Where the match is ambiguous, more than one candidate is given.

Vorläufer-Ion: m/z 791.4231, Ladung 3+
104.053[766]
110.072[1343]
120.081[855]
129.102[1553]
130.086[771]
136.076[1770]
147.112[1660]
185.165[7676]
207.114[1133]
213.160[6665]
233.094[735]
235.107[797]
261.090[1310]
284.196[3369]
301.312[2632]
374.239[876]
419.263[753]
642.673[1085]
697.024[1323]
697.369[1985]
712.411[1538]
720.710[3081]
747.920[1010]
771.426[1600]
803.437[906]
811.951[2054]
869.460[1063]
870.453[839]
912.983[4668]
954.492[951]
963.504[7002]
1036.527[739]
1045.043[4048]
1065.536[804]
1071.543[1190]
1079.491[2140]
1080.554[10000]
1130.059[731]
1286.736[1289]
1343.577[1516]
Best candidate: LVAYTSDQAHSSVERAGLIGGIK - 99%
Mods: none; Chemical formula: C103H170N30O34; Calculated mass: 2371.2496 Da; Intensity explained: 79%; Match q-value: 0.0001; From protein: Aromatic-L-amino-acid decarboxylase (Ddc, O88533); Position in protein: 183-205; Taxon: Mus musculus
Peak annotations:
104.053[766] "n/a"
110.072[1343] "immonium H"
120.081[855] "n/a"
129.102[1553] "y1-H2O"
130.086[771] "y1-NH3"
136.076[1770] "immonium Y"
147.112[1660] "y1"
185.165[7676] "a2"
207.114[1133] "int. AY-CO"
213.160[6665] "b2"
233.094[735] "n/a"
235.107[797] "int. AY"
261.090[1310] "n/a"
284.196[3369] "b3"
301.312[2632] "n/a"
374.239[876] "y4"
419.263[753] "n/a"
642.673[1085] "n/a"
697.024[1323] "y20+++"
697.369[1985] "n/a"
712.411[1538] "y14++"
720.710[3081] "y21+++"
747.920[1010] "y15++"
771.426[1600] "n/a"
803.437[906] "y16-NH3++"
811.951[2054] "y16++"
869.460[1063] "y17++"
870.453[839] "n/a"
912.983[4668] "y18++"
954.492[951] "y19-H2O++"
963.504[7002] "y19++"
1036.527[739] "y20-NH3++"
1045.043[4048] "y20++"
1065.536[804] "n/a"
1071.543[1190] "y21-H2O++"
1079.491[2140] "n/a"
1080.554[10000] "y21++"
1130.059[731] "n/a"
1286.736[1289] "y13"
1343.577[1516] "n/a"

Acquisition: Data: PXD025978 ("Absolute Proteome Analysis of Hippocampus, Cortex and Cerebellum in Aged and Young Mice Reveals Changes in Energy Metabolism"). The sample material stems from Mus musculus. Conditions of this sample: strain: C57BL/10J; extract: SDS lysate, MED FASP LysC and trypsin digest. The digesting enzyme was trypsin. Mass spectrometer: Q Exactive HF. Fragmentation method: HCD.